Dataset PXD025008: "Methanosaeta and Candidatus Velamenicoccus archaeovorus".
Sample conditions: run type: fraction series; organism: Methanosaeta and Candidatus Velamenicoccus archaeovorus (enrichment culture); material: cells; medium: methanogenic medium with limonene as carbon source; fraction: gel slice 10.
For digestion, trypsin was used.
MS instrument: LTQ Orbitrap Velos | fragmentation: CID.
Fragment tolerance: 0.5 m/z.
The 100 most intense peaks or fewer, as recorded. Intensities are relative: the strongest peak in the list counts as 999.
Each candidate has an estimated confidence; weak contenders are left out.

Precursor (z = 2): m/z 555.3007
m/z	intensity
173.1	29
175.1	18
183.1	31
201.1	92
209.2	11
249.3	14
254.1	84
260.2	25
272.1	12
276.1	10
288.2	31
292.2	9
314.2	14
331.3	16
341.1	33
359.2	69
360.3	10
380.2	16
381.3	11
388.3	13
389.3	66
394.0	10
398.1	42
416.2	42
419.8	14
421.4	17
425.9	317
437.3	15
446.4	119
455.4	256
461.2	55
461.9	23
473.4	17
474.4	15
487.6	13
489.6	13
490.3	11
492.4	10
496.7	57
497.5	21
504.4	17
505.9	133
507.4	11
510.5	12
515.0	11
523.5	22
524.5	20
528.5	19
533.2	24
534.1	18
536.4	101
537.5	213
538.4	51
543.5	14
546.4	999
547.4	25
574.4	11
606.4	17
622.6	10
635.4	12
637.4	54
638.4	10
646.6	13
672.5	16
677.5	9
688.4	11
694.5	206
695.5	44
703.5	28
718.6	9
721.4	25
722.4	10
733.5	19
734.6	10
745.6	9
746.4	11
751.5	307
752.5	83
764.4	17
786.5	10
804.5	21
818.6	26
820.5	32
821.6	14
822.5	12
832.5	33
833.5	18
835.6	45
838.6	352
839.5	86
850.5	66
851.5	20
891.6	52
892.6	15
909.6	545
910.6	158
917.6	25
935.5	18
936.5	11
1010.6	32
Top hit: VTASGGTFTIR
ID confidence: 99%
Lower-ranked matches: none
Mods: none
Intensity explained: 69%
Cleavages seen: 9 of 10
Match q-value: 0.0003
Precursor neutral mass: 1108.587 Da
Order not shown by the fragments: I10-R11
What each peak is: y2 +IR = 288.2; y3 +T = 389.3; y4 +F = 536.4; y5 +T = 637.4; y6 +G = 694.5; y7 +G = 751.5; y8 +S = 838.6; y9 +A = 909.6; y10 +T = 1010.6; y10^2+ = 505.9; b2 +VT = 201.1; b4 +AS = 359.2; b5 +G = 416.2; b8 +GTF = 721.4; y8-H2O = 820.5; y9-H2O = 891.6; y9-H2O^2+ = 446.4; b3-H2O = 254.1; b8-H2O = 703.5; b9-H2O = 804.5; b10-H2O = 917.6; y9^2+ or b6-H2O = 455.4; precursor-H2O^2+ = 546.4; b4 isotope = 360.3; y5 isotope = 638.4; y6 isotope = 695.5; b8 isotope = 722.4; y7 isotope = 752.5; y8-H2O isotope = 821.6; y8 isotope = 839.5; y9-H2O isotope = 892.6; y9 isotope = 910.6